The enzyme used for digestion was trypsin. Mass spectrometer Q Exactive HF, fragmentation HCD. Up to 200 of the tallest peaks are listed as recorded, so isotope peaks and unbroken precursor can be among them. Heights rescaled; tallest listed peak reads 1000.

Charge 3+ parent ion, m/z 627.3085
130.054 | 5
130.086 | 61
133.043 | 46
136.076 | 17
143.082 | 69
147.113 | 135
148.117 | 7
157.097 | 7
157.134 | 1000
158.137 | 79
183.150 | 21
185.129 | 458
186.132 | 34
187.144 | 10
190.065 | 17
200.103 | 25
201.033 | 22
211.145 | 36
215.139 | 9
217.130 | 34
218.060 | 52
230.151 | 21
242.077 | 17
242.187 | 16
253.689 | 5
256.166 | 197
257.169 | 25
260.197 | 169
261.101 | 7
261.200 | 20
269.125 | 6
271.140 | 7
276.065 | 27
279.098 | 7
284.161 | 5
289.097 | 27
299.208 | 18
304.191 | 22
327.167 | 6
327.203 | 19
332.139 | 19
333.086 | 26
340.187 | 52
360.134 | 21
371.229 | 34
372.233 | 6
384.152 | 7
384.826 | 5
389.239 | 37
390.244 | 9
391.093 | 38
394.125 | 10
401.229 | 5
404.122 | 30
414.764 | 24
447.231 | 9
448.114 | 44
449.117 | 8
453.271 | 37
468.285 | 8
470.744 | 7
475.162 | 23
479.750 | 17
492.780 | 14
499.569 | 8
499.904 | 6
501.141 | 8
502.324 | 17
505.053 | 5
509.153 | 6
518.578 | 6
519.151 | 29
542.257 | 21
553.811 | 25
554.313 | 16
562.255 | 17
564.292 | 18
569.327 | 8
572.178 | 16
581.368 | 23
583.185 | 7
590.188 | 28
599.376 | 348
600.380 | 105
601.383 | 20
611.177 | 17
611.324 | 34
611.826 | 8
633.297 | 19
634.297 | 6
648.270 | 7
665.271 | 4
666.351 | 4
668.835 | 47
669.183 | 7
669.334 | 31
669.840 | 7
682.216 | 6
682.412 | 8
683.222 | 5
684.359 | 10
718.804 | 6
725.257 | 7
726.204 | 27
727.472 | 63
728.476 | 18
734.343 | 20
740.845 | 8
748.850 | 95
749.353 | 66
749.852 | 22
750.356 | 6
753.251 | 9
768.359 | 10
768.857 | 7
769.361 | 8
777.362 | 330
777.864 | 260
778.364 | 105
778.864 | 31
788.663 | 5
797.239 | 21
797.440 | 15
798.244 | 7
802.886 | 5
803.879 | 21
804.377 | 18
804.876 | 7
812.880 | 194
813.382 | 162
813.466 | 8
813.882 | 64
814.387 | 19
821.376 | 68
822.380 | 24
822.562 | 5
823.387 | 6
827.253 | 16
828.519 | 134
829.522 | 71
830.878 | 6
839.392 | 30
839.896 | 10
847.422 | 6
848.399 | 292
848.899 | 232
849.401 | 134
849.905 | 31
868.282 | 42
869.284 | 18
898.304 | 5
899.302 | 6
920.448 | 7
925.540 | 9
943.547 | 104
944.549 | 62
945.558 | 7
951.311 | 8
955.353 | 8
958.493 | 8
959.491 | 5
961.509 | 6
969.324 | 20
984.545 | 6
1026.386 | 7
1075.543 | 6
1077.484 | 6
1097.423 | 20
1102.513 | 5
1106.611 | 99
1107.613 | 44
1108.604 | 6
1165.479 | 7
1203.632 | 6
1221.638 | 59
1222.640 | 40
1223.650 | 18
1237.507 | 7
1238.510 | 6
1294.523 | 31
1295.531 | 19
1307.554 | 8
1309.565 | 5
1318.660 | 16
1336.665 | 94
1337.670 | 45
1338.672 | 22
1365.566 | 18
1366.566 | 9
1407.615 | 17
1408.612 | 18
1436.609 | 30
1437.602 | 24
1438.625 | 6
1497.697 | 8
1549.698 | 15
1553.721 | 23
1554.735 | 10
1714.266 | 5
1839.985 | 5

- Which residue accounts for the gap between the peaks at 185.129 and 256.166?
  The spacing comes out at 71.037. That corresponds to alanine (A), residue mass 71.037.

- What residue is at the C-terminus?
  K (lysine).

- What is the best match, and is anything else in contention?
  AIAAGC[Carbamidomethyl]DDYDTKPIEIK
Probability: 0.99
Runners-up: none

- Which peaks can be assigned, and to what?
    147.113 y1 +K
  260.197 y2 +I
  389.239 y3 +E
  502.324 y4 +I
  599.376 y5 +P
  727.472 y6 +K
  828.519 y7 +T
  414.764 y7^2
  943.547 y8 +D
  1106.611 y9 +Y
  553.811 y9^2
  1221.638 y10 +D
  611.324 y10^2
  1336.665 y11 +D
  668.835 y11^2
  748.850 y12^2 +C[Carbamidomethyl]
  1553.721 y13 +G
  777.362 y13^2
  812.880 y14^2 +A
  542.257 y14^3
  848.399 y15^2 +A
  185.129 b2 +AI
  256.166 b3 +A
  327.203 b4 +A
  130.086 y1-NH3
  242.187 y2-H2O
  371.229 y3-H2O
  581.368 y5-H2O
  925.540 y8-H2O
  1203.632 y10-H2O
  1318.660 y11-H2O
  768.359 y13-H2O^2
  803.879 y14-H2O^2
  839.392 y15-H2O^2
  157.134 a2
  299.208 a4
  143.082 int(AA)
  183.150 int(PI-CO)
  190.065 int(GC[Carbamidomethyl]-CO)
  200.103 int(AAG)
  211.145 int(PI)
  218.060 int(GC[Carbamidomethyl])
  230.151 int(TK)
  276.065 int(C[Carbamidomethyl]D)
  279.098 int(DY)
  289.097 int(AGC[Carbamidomethyl])
  333.086 int(GC[Carbamidomethyl]D)
  340.187 int(PIE)
  360.134 int(AAGC[Carbamidomethyl])
  391.093 int(C[Carbamidomethyl]DD)
  394.125 int(DDY)
  404.122 int(AGC[Carbamidomethyl]D)
  448.114 int(GC[Carbamidomethyl]DD)
  453.271 int(PIEI)
  468.285 int(KPIE)
  509.153 int(DDYD)
  133.043 imm. C(cam)
  136.076 imm. Y
  148.117 y1 13C
  158.137 a2 13C
  186.132 b2 13C
  257.169 b3 13C
  261.200 y2 13C
  372.233 y3-H2O 13C
  390.244 y3 13C
  449.117 int(GC[Carbamidomethyl]DD) 13C
  554.313 y9^2 13C
  600.380 y5 13C
  601.383 y5 13C2
  611.826 y10^2 13C
  669.334 y11^2 13C
  669.840 y11^2 13C2
  728.476 y6 13C
  749.353 y12^2 13C
  749.852 y12^2 13C2
  750.356 y12^2 13C3
  768.857 y13-H2O^2 13C
  769.361 y13-H2O^2 13C2
  777.864 y13^2 13C
  778.364 y13^2 13C2
  778.864 y13^2 13C3
  804.377 y14-H2O^2 13C
  804.876 y14-H2O^2 13C2
  813.382 y14^2 13C
  813.882 y14^2 13C2
  814.387 y14^2 13C3
  829.522 y7 13C
  839.896 y15-H2O^2 13C
  848.899 y15^2 13C
  849.401 y15^2 13C2
  849.905 y15^2 13C3
  944.549 y8 13C
  945.558 y8 13C2
  1107.613 y9 13C
  1222.640 y10 13C
  1223.650 y10 13C2
  1337.670 y11 13C
  1338.672 y11 13C2
  1554.735 y13 13C